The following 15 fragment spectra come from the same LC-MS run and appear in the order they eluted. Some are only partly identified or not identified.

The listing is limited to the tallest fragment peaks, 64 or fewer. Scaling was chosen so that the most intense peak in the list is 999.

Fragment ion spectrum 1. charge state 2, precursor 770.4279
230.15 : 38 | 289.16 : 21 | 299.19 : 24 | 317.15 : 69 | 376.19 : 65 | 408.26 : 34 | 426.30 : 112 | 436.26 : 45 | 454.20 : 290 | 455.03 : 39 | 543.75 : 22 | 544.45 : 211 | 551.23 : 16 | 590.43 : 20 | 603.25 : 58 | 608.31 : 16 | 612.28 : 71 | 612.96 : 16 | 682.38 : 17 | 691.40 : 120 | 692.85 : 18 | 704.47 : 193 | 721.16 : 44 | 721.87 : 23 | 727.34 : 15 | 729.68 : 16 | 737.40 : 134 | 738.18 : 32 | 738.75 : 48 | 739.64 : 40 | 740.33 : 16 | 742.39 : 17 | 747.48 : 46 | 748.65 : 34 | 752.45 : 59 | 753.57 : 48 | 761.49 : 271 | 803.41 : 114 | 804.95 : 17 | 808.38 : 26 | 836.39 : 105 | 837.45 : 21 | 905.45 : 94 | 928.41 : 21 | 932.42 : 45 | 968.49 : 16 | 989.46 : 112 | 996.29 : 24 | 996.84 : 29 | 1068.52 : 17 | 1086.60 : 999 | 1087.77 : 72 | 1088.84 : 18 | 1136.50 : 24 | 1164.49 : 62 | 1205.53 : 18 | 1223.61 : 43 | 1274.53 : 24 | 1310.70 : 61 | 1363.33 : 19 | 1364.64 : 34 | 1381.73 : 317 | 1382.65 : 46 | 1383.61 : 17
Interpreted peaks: a1+ = 289.16, b1+ = 317.15, y1+ = 376.19, a2+ = 426.30, b2-H2O+ = 436.26, b2+ = 454.20, b2+ isotope = 455.03, y8++ = 543.75, y3+ = 544.45, b3+ = 551.23, y9-H2O++ = 603.25, b4+ = 608.31, y9++ = 612.28, y4+ = 704.47, b5+ = 737.40, prec-H2O++ = 761.49, y5+ = 803.41, a6+ = 808.38, b6+ = 836.39, b6+ isotope = 837.45, y6+ = 932.42, y7+ = 989.46, b7+ = 996.29, y8-H2O+ = 1068.52, y8+ = 1086.60, y8+ isotope = 1087.77, a9+ = 1136.50, b9+ = 1164.49, y9-H2O+ = 1205.53, y9+ = 1223.61
Interpretation: [TMT6plex]-SHPGEVC[Carbamidomethyl]PAK[TMT6plex]
Assignment confidence: near certain
Mass error: +8.5 ppm
Protein: Alkyl hydroperoxide reductase C (ahpC, P0AE10)
Residues: 160-169

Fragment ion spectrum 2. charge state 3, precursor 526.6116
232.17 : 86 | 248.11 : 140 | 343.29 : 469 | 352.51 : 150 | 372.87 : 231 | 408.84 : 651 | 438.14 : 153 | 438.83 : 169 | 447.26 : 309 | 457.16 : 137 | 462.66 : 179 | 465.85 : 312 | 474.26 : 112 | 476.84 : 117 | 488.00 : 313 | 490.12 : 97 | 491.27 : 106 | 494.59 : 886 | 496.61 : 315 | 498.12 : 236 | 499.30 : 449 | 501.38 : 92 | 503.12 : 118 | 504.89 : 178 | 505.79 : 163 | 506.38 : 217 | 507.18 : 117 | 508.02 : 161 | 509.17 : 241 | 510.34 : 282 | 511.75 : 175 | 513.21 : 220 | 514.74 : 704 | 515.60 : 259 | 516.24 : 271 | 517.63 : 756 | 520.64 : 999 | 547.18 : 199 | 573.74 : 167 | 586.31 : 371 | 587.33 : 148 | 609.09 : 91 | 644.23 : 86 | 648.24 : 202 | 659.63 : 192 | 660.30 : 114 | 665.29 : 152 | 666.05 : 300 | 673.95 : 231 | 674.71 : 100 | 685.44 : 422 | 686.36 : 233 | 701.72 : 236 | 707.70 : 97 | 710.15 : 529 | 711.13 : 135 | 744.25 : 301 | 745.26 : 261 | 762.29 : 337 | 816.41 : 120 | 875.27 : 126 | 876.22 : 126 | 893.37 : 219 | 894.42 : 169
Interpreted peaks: y2+ = 232.17, b4++ = 343.29, b5++ = 408.84, y8++ = 447.26, b6++ = 465.85, y9++ = 496.61, b7++ = 516.24, prec-H2O+++ = 520.64, y5+ = 547.18, b8++ = 573.74, b3+ = 586.31, b3+ isotope = 587.33, y6+ = 648.24, b10++ = 673.95, b4+ = 685.44, b4+ isotope = 686.36, y7+ = 762.29, b5+ = 816.41, y8+ = 893.37
Interpretation: K[TMT6plex]VEVMNTDAEGR
Assignment confidence: very likely
Also possible: [TMT6plex]-KVEVMNTDAEGR, long shot
Mass error: +3.0 ppm
Protein: Peptidase B (pepB, P58473)
Residues: 270-281

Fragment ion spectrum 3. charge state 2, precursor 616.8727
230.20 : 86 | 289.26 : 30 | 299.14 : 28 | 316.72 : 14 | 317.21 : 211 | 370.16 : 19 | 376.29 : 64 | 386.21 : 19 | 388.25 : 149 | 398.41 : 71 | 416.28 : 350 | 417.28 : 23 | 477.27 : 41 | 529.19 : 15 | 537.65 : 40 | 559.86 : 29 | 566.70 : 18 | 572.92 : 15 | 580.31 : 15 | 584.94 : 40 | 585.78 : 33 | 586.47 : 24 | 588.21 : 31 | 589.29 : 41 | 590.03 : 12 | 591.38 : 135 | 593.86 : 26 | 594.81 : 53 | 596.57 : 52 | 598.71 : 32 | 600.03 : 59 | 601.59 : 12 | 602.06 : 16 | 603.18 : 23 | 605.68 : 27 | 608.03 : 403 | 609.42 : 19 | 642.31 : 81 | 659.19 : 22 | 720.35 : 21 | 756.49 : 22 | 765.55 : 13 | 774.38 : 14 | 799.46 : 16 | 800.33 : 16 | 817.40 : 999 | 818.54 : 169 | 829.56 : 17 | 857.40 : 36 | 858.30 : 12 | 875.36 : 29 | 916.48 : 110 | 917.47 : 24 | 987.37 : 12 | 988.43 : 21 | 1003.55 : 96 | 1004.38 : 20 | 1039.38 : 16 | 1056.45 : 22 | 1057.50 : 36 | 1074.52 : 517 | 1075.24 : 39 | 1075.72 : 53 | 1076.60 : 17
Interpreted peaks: a1+ = 289.26, b1+ = 317.21, y1+ = 376.29, a2+ = 388.25, b2+ = 416.28, b2+ isotope = 417.28, y2+ = 477.27, y3+ = 591.38, prec-H2O++ = 608.03, b4+ = 642.31, y4+ = 720.35, b5+ = 756.49, y5+ = 817.40, y5+ isotope = 818.54, b6+ = 857.40, b6+ isotope = 858.30, y6+ = 916.48, y6+ isotope = 917.47
Interpretation: [TMT6plex]-SVPENTK[TMT6plex]
Assignment confidence: near certain
Mass error: +10.6 ppm
Protein: Bifunctional aldehyde-alcohol dehydrogenase AdhE (adhE, P0A9Q8)
Residues: 311-317

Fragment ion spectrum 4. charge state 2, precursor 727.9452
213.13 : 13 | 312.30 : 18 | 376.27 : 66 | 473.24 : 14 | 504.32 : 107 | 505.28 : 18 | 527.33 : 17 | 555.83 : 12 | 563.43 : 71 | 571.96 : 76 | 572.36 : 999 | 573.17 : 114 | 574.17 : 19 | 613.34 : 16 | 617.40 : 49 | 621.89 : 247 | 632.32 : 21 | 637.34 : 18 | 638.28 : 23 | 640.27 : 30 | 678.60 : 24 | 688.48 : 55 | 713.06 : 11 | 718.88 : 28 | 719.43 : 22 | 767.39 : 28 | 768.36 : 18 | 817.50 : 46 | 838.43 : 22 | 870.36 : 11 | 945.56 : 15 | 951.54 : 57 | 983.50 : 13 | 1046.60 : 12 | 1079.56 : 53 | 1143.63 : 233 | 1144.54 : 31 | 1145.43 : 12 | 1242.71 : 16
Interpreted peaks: b2+ = 213.13, y1+ = 376.27, y2+ = 504.32, y2+ isotope = 505.28, y8-H2O++ = 563.43, y8++ = 572.36, y3+ = 617.40, y9++ = 621.89, b6+ = 638.28, y10++ = 678.60, y4+ = 688.48, prec-H2O++ = 718.88, b7+ = 767.39, b7+ isotope = 768.36, y5+ = 817.50, b8+ = 838.43, b9+ = 951.54, b10+ = 1079.56, y8+ = 1143.63, y8+ isotope = 1144.54
Interpretation: VLVPTQEAIQK[TMT6plex]
Assignment confidence: near certain
Mass error: +3.5 ppm
Protein: Isocitrate lyase (aceA, P0A9G6)
Residues: 202-212

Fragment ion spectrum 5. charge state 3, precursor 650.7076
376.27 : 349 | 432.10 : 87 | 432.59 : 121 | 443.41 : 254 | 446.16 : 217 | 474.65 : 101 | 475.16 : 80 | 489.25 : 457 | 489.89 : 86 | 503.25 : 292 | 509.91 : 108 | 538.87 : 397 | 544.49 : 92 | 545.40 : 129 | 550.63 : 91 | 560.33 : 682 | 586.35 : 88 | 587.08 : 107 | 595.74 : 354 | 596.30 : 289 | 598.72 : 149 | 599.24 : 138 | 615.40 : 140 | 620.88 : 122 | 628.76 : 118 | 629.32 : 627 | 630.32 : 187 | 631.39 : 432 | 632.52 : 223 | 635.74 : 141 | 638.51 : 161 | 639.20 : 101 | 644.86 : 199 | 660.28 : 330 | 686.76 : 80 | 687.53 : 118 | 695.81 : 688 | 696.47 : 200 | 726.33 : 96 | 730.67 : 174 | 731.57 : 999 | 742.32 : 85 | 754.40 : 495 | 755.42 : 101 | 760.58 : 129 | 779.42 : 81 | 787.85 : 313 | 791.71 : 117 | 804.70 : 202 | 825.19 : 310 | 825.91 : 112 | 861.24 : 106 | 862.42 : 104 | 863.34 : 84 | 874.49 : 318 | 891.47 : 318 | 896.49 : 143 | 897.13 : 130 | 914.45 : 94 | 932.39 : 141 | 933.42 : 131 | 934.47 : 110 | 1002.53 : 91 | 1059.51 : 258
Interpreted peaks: y1+ = 376.27, b7++ or y13+++ = 474.65, y2+ = 489.25, b8++ = 503.25, b9++ = 538.87, y3+ = 560.33, b3+ = 586.35, b10++ = 595.74, y10++ = 598.72, y4+ = 631.39, y4+ isotope = 632.52, prec-H2O+++ = 644.86, b11++ = 660.28, b12++ = 695.81, b13++ = 731.57, b5+ = 754.40, b5+ isotope = 755.42, y5+ = 760.58, b14++ = 787.85, y6+ = 874.49, b6+ = 891.47, y8+ = 1002.53, y9+ = 1059.51
Interpretation: [TMT6plex]-LWGPAHGGANEAALK[TMT6plex]
Assignment confidence: near certain
Mass error: +6.2 ppm
Protein: Citrate synthase (gltA, P0ABH7)
Residues: 260-274

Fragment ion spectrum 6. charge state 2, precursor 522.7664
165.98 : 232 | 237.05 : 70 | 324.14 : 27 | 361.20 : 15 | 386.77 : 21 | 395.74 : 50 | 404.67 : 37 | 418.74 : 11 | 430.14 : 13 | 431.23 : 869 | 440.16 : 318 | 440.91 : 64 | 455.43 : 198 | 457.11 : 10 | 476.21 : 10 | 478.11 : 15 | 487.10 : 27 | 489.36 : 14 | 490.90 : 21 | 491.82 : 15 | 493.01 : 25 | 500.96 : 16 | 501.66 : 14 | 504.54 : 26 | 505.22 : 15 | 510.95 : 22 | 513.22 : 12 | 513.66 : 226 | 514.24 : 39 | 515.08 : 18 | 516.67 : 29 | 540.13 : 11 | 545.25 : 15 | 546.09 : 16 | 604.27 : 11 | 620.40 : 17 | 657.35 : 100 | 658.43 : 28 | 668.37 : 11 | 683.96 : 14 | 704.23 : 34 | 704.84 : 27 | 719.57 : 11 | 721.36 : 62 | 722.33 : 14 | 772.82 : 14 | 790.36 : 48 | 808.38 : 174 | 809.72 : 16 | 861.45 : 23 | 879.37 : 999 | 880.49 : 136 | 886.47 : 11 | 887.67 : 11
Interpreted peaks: y1+ = 165.98, y2+ = 237.05, y3+ = 324.14, b2-H2O+ = 487.10, prec-H2O++ = 513.66, b4-NH3+ = 704.23, b4+ = 721.36, b4+ isotope = 722.33, b5-H2O+ = 790.36, b5+ = 808.38, b6-H2O+ = 861.45, b6+ = 879.37, b6+ isotope = 880.49
Interpretation: [TMT6plex]-FQDTSAF
Assignment confidence: near certain
Mass error: +5.3 ppm
Protein: 3-hydroxydecanoyl-[acyl-carrier-protein] dehydratase (fabA, P0A6Q4)
Residues: 166-172

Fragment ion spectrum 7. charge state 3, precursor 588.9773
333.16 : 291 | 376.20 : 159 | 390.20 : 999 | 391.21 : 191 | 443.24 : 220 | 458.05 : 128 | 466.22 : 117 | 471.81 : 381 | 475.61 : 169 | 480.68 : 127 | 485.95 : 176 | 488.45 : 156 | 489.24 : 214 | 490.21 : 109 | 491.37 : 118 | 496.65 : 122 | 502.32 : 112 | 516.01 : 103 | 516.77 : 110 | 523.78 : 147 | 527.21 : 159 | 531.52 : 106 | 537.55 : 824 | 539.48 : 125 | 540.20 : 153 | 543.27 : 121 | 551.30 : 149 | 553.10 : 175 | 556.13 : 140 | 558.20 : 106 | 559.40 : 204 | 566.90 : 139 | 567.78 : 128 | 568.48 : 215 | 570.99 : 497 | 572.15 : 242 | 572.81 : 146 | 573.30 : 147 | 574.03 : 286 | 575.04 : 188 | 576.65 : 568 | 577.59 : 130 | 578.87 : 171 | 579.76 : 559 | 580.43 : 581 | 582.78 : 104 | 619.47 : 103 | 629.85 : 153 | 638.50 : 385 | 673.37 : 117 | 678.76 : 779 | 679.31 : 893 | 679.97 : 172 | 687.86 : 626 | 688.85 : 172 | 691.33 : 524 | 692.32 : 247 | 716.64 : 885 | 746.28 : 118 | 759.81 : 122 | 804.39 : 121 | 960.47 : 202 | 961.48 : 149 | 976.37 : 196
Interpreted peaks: y3+ = 333.16, y4+ = 390.20, y4+ isotope = 391.21, b2+ = 443.24, b7-H2O++ = 471.81, b7++ = 480.68, y5+ = 489.24, b8++ = 537.55, y11++ = 539.48, prec-H2O+++ = 582.78, b10++ = 638.50, b11-H2O++ = 678.76, b11++ = 687.86, y7+ = 691.33, y7+ isotope = 692.32, b12++ = 716.64, b13++ = 759.81, y8+ = 804.39, b7+ = 960.47, b7+ isotope = 961.48
Interpretation: [TMT6plex]-NVPFESGIDSVGSAR as its M+1 isotope
Assignment confidence: near certain
Protein: NADH-quinone oxidoreductase subunit A (nuoA, P0AFC5)
Residues: 47-61

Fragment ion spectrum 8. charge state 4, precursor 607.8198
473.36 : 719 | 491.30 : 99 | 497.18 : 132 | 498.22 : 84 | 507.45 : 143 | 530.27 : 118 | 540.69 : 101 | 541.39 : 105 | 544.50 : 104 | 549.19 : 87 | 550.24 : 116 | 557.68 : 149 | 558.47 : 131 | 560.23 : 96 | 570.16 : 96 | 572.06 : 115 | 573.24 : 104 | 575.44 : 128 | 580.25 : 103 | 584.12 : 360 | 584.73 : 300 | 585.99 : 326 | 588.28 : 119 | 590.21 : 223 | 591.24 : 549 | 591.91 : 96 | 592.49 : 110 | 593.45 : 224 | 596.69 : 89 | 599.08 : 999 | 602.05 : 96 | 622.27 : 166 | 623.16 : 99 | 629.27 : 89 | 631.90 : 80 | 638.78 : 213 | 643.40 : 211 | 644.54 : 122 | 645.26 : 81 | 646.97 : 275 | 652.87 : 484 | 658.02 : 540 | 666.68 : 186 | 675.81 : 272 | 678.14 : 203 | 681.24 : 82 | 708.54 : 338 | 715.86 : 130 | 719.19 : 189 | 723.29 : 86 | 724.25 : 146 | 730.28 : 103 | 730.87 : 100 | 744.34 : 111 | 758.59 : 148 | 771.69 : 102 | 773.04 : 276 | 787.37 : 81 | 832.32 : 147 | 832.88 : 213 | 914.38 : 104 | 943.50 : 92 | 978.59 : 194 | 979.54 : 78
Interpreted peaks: y2+ = 473.36, b5+ = 497.18, b10++ = 507.45, y3+ = 544.50, y9++ = 658.02, y10++ = 708.54, b18++ or y6-H2O+ = 978.59
Interpretation: VGVLQGTTQETFGNEHWAPK[TMT6plex]
Assignment confidence: near certain
Mass error: +4.7 ppm
Protein: Histidine-binding periplasmic protein (hisJ, P0AEU2)
Residues: 136-155

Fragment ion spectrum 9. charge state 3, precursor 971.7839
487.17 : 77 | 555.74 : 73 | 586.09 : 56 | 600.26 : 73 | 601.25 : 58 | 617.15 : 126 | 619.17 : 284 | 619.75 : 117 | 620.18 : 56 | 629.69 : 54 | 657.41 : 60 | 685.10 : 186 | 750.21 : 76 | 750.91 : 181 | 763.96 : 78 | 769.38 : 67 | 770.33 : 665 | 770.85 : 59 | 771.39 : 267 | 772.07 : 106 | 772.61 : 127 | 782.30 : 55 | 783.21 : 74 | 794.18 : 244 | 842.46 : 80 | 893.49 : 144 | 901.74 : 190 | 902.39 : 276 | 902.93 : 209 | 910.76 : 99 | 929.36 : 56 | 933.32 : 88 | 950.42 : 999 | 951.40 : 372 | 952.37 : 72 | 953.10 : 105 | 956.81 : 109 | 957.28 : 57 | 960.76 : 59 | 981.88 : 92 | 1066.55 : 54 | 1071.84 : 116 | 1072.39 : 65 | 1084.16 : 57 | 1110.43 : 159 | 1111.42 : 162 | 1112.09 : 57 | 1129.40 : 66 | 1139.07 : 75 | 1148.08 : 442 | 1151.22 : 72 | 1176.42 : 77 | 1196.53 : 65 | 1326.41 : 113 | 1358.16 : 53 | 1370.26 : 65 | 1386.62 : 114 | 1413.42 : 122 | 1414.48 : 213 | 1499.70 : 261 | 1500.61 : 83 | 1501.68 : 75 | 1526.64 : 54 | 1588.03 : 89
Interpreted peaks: y9++ = 555.74, b3+ = 600.26, y5+ = 619.17, b4+ = 657.41, y13++ = 763.96, b5+ = 770.33, y6+ = 782.30, b13++ = 794.18, b14-H2O++ = 842.46, b15++ = 902.39, y8-NH3+ = 933.32, y8+ = 950.42, y8+ isotope = 951.40, b16++ = 981.88, y19++ = 1071.84, y9+ = 1110.43, y11+ = 1326.41, b11+ = 1386.62, y12+ = 1413.42, b12+ = 1499.70, b12+ isotope = 1500.61, y13+ = 1526.64
Interpretation: [TMT6plex]-EQLGLPSSDTEISDTC[Carbamidomethyl]PAYDEEAR as its M+1 isotope
Assignment confidence: toss-up
Also possible: [TMT6plex]-EQ[Deamidated]LGLPSSDTEISDTC[Carbamidomethyl]PAYDEEAR, long shot

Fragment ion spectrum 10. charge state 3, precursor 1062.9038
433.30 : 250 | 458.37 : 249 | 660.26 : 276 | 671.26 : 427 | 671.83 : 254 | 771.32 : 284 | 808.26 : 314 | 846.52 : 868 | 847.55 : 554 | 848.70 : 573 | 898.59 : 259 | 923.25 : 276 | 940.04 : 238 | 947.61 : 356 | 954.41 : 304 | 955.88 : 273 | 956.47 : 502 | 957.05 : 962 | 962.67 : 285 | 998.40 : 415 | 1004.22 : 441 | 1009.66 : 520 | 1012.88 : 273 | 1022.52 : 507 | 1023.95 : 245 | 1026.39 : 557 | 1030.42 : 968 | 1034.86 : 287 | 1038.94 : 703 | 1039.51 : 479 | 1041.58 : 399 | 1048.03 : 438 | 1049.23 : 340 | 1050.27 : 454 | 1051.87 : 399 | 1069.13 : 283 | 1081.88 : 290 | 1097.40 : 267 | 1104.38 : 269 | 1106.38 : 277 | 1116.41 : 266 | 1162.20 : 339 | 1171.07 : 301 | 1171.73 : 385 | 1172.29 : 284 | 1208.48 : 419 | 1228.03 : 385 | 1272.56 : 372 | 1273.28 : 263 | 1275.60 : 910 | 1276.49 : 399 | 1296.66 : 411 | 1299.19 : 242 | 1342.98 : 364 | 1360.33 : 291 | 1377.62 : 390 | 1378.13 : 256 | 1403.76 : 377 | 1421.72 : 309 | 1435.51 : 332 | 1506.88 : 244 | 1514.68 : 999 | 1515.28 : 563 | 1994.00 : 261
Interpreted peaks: y2+ = 433.30, b2+ = 458.37, b9++ = 671.26, b5+ = 771.32, b13++ = 898.59, y14++ = 923.25, b14++ = 956.47, y7+ = 962.67, b16-H2O++ = 1104.38, y18++ = 1208.48, b18++ = 1228.03, y19++ = 1272.56, b21++ = 1377.62, y22++ = 1421.72
Interpretation: [TMT6plex]-DLGQQGGVK[TMT6plex]PEEVDWQDN[Deamidated]GLEGK[TMT6plex]
Assignment confidence: very likely
Mass error: +14.0 ppm
Protein: Respiratory nitrate reductase 1 alpha chain (narG, P09152)
Residues: 743-765

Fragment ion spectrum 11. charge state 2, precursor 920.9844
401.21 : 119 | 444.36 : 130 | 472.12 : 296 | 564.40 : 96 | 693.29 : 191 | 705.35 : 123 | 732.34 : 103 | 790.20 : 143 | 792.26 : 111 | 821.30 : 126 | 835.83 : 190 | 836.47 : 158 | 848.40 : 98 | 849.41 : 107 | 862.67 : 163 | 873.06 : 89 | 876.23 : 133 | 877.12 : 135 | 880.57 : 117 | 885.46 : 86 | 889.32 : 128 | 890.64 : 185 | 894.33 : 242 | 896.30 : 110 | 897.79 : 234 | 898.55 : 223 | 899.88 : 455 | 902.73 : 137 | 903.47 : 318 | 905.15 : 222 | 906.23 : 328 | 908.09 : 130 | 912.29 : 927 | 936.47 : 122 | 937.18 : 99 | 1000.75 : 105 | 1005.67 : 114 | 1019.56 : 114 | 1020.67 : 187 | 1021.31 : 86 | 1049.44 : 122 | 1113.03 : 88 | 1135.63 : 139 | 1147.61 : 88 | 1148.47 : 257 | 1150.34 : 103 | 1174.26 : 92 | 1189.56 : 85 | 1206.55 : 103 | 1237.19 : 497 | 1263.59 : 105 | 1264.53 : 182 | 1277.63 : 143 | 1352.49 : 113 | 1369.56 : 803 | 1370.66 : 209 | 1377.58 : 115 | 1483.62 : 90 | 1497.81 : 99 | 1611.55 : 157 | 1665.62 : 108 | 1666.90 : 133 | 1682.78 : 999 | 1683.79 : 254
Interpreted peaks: b2+ = 401.21, b3+ = 564.40, b4+ = 693.29, y7+ = 705.35, y8+ = 792.26, b5+ = 821.30, prec-H2O++ = 912.29, b6+ = 936.47, y10+ = 1020.67, b7+ = 1049.44, y11+ = 1148.47, b9-H2O+ = 1189.56, b10+ = 1264.53, y12+ = 1277.63, b11+ = 1377.58, b14+ = 1666.90
Interpretation: [TMT6plex]-GNYEQN[Deamidated]LSAGIAAFR
Assignment confidence: very likely
Mass error: +12.2 ppm
Protein: sn-glycerol-3-phosphate-binding periplasmic protein UgpB (ugpB, P0AG81)
Residues: 63-77

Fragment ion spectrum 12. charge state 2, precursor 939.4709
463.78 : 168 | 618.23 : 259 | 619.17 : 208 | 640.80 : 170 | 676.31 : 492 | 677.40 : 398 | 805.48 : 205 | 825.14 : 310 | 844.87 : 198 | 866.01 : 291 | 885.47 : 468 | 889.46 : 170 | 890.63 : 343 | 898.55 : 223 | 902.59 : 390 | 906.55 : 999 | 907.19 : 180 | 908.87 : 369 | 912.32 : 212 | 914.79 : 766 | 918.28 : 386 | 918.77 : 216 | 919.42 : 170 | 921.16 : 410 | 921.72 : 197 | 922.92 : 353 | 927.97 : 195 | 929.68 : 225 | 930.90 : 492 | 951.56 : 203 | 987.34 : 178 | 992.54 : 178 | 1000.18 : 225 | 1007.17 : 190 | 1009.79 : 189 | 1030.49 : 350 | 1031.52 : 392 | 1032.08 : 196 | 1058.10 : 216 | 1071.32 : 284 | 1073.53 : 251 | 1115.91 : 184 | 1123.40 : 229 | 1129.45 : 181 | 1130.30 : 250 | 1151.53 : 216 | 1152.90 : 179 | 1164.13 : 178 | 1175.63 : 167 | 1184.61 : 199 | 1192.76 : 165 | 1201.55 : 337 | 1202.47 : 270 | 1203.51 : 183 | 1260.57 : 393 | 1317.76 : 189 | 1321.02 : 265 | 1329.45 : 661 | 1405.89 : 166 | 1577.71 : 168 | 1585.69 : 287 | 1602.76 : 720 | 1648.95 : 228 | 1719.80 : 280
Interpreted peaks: y5+ = 618.23, b4+ = 676.31, b5+ = 805.48, prec-H2O++ = 930.90, b7+ = 1031.52, y9+ = 1073.53, y10-H2O+ = 1184.61, b9+ = 1260.57, y13+ = 1577.71, b12-NH3+ = 1585.69, b12+ = 1602.76
Interpretation: [TMT6plex]-AMEDQ[Deamidated]IINDLNDTR
Assignment confidence: very likely
Mass error: +12.4 ppm
Protein: Anaerobic ribonucleoside-triphosphate reductase-activating protein (nrdG, P0A9N9)
Residues: 50-63

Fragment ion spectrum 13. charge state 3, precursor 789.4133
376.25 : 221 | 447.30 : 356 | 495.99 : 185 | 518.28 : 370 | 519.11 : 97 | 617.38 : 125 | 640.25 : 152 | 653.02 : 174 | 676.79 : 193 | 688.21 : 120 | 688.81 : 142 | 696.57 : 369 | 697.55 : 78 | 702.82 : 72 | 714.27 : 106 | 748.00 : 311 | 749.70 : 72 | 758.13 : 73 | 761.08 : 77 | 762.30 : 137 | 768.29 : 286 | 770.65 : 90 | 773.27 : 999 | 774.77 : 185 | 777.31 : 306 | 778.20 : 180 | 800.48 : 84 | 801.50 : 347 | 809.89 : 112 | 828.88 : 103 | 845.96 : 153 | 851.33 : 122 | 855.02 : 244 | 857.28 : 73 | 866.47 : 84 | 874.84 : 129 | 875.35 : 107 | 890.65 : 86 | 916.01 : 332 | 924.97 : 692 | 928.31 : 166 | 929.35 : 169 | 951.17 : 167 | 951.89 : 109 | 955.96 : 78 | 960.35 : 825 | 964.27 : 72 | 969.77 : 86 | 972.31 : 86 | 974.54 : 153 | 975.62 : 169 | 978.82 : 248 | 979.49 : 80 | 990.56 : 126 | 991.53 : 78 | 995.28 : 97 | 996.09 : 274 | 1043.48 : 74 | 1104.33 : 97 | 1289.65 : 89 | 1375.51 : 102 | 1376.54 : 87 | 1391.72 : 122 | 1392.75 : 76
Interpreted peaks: y1+ = 376.25, y2+ = 447.30, y3+ = 518.28, y3+ isotope = 519.11, y4+ = 617.38, b11++ = 696.57, y12-H2O++ = 774.77, b6+ = 800.48, b13++ = 809.89, b14-H2O++ = 866.47, b14++ = 875.35, b15-H2O++ = 916.01, b15++ = 924.97, b7+ = 929.35, b16++ = 960.35, y7+ = 974.54, b17++ = 996.09
Interpretation: [TMT6plex]-ATIDGLENM[Oxidation]N[Deamidated]SPEMVAAK[TMT6plex]
Assignment confidence: toss-up
Also possible: [TMT6plex]-ATIDGLEN[Deamidated]M[Oxidation]NSPEMVAAK[TMT6plex], long shot; [TMT6plex]-ATIDGLEN[Deamidated]MNSPEM[Oxidation]VAAK[TMT6plex], long shot
Protein: Small ribosomal subunit protein uS5 (rpsE, P0A7W3)
Residues: 139-156

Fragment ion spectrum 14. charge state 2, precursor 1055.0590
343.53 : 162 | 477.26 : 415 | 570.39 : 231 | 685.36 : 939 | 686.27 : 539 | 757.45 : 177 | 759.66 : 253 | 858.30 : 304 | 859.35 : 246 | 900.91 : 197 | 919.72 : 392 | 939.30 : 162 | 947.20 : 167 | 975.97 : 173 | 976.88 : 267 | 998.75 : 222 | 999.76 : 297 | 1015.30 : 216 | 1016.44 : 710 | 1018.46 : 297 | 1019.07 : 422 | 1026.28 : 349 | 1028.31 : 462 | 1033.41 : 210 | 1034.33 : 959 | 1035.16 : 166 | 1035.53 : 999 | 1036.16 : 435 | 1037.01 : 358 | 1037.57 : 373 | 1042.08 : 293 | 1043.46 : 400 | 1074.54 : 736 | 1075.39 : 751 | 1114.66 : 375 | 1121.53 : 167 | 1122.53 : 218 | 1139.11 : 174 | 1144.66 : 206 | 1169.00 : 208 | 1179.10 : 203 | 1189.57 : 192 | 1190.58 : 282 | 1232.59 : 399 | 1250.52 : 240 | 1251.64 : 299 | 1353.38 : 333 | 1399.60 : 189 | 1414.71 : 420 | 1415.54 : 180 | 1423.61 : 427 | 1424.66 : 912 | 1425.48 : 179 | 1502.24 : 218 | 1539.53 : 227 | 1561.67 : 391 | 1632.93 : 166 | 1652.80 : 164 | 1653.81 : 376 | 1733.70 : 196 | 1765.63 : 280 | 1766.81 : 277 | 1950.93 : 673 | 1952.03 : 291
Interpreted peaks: none
Interpretation: no confident match

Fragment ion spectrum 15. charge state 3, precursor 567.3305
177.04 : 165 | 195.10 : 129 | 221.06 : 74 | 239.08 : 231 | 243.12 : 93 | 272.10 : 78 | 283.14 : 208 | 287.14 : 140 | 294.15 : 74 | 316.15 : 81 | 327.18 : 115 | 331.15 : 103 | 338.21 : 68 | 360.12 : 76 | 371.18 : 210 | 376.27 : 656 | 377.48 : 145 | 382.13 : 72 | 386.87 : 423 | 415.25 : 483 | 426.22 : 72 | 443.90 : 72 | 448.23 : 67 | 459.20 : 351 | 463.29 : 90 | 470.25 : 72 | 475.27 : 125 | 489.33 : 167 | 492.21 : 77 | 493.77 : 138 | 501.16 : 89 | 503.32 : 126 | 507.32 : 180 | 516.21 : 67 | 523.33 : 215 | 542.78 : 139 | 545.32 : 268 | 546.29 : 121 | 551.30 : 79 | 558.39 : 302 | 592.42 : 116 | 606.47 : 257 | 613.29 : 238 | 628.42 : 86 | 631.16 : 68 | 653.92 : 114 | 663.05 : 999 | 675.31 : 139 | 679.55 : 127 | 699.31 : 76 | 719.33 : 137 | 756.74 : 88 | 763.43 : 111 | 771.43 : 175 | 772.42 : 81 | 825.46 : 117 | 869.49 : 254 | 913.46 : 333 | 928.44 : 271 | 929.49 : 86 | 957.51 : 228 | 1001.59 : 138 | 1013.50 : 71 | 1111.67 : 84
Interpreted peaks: b1+ = 287.14, a2+ = 316.15, y3++ = 338.21, y1+ = 376.27, y4++ = 386.87, y5++ = 415.25, y6++ = 443.90, y2+ = 489.33, y7-H2O++ = 492.21, y7++ = 501.16, b10++ = 606.47, b11-H2O++ = 653.92, b11++ = 663.05, y3+ = 675.31, b5+ = 699.31, y4+ = 772.42, y6-NH3+ = 869.49, b8+ = 928.44, b8+ isotope = 929.49, y7+ = 1001.59
Interpretation: [TMT6plex]-GGELIDGGPWLK[TMT6plex]
Assignment confidence: near certain
Mass error: -0.8 ppm
Protein: Isocitrate dehydrogenase [NADP] (icd, P08200)
Residues: 254-265

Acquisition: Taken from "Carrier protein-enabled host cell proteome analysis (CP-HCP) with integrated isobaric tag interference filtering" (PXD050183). Taxon: Escherichia coli. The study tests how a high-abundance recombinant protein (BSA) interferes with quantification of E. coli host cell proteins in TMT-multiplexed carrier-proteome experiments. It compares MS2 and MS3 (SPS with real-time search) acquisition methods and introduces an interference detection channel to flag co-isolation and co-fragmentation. Sample details: strain: DH5-alpha; material: cell lysate digest; medium: LB broth. The peptides result from digestion with trypsin. Instrument used: Orbitrap Fusion. Fragmentation used: CID. Low-resolution MS/MS; allow 0.5 m/z on fragment masses.